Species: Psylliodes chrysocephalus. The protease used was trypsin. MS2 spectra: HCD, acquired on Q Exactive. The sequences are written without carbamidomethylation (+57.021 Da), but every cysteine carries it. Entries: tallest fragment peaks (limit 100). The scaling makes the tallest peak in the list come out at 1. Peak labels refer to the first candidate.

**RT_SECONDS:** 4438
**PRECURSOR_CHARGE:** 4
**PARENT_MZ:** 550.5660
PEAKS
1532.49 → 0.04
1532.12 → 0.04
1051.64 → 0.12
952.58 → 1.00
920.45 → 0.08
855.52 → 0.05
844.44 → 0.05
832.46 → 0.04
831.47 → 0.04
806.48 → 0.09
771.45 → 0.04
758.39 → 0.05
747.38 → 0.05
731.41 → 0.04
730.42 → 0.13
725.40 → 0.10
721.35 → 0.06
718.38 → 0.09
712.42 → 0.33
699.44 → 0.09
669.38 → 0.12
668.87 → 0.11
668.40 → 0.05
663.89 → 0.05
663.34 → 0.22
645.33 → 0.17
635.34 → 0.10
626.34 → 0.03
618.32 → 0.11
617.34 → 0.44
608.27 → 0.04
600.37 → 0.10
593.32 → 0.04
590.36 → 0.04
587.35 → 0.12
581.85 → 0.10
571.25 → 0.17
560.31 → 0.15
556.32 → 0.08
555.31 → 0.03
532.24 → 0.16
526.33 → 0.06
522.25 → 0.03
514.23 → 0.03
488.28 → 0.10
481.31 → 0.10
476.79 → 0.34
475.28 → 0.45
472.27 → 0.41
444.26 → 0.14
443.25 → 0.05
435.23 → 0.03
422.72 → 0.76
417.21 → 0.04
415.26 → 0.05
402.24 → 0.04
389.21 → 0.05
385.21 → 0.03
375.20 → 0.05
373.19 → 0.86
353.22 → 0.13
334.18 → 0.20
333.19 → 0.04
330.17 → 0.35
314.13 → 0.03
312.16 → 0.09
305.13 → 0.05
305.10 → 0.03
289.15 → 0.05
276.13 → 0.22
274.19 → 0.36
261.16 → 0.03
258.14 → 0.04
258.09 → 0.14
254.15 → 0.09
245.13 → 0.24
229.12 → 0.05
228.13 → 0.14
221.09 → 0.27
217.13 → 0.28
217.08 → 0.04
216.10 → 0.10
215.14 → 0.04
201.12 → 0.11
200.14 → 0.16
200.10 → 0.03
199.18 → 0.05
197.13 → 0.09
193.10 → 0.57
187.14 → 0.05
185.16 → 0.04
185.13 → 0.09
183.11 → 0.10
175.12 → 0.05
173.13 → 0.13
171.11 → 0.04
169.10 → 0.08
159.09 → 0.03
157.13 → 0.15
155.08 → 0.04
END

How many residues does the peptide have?
A total of 20 residues.

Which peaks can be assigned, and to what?
472.27 y4+
600.37 y5+
699.44 y6+
855.52 y8+
952.58 y9+
476.79 y9++
1051.64 y10+
526.33 y10++
590.36 y11++
663.89 y12++
712.42 y13++
475.28 y13+++
221.09 b2+
334.18 b3+
435.23 b4+
663.34 b6+
258.14 y2-H2O+
581.85 y11-NH3++
417.21 b4-H2O+
532.24 b5-H2O+
645.33 b6-H2O+
193.10 a2+
635.34 a6+
254.15 VPG internal
312.16 LTD-H2O internal
330.17 LTD internal
353.22 VPGV internal
373.19 PFQ internal
375.20 FQV internal
443.25 LTDI internal
481.31 PGVVK internal

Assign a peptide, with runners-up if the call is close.
GYLTDIIPFQVPGVVKPVEK, probability 0.99

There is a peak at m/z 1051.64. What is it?
The signal at m/z 1051.64 is annotated y10+: the last 10 residues (VPGVVKPVEK), charge 1+.

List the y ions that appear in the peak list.
y4, y5, y6, y8, y9, y10, y11, y12 and y13.